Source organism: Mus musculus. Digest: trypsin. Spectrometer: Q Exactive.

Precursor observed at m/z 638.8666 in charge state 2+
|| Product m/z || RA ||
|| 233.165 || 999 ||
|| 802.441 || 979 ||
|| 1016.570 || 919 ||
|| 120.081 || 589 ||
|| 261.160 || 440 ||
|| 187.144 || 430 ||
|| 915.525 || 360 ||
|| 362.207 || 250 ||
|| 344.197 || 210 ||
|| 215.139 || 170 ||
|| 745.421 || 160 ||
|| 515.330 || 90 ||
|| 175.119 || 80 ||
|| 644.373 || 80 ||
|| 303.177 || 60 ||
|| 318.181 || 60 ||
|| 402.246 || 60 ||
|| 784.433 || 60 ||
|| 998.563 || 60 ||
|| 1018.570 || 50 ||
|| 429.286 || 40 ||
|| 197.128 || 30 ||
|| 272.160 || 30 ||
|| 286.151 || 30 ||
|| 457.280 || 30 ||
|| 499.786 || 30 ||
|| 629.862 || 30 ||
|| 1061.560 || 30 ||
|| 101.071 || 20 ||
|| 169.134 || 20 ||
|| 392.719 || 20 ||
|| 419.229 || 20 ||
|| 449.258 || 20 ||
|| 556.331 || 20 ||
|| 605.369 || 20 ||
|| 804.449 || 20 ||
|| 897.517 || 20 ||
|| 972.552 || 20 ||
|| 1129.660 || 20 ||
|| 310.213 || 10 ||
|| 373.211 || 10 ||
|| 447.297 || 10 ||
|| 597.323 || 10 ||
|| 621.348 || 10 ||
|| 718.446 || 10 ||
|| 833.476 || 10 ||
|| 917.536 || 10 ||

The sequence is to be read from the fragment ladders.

The precursor has m/z 638.8666 and charge 2+, which gives a neutral mass of 1275.719 Da.

Starting from water plus a proton (19.018), the y series reads from the C-terminus:
y1 175.119: +156.101 = R
y2 303.177: +128.058 = Q
y3 402.246: +99.069 = V
y4 515.330: +113.084 = L/I
y5 644.373: +129.043 = E
y6 745.421: +101.048 = T
y7 802.441: +57.020 = G
y8 915.525: +113.084 = L/I
y9 1016.570: +101.045 = T
y10 1129.660: +113.090 = L/I
Delta (MH+ - last y): 147.07 = F

b series, read from the N-terminus, beginning at a proton (1.007):
b2 261.160: +260.153 = possibly F + L/I (order not shown)
b3 362.207: +101.047 = T

With a calculated mass of 1275.719 Da, FITLGTELVQR is the matched peptide. The masses do not tell L from I, so that choice is not read from the ladders.

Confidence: very strong
Fragment annotation:
101.071,Q immonium
120.081,F immonium
175.119,y1
187.144,internal-IT-CO
197.128,internal-IT-H2O
215.139,internal-IT
233.165,a2
261.160,b2
272.160,internal-TLG
286.151,y2-NH3
303.177,y2
344.197,b3-H2O
362.207,b3
373.211,y6++
392.719,y7-H2O++
402.246,y3
449.258,y8-H2O++
457.280,b4-H2O
499.786,y9-H2O++
515.330,y4
556.331,y10-H2O++
629.862,precursor-H2O++
644.373,y5
745.421,y6
784.433,y7-H2O
802.441,y7
897.517,y8-H2O
915.525,y8
998.563,y9-H2O
1016.570,y9
1129.660,y10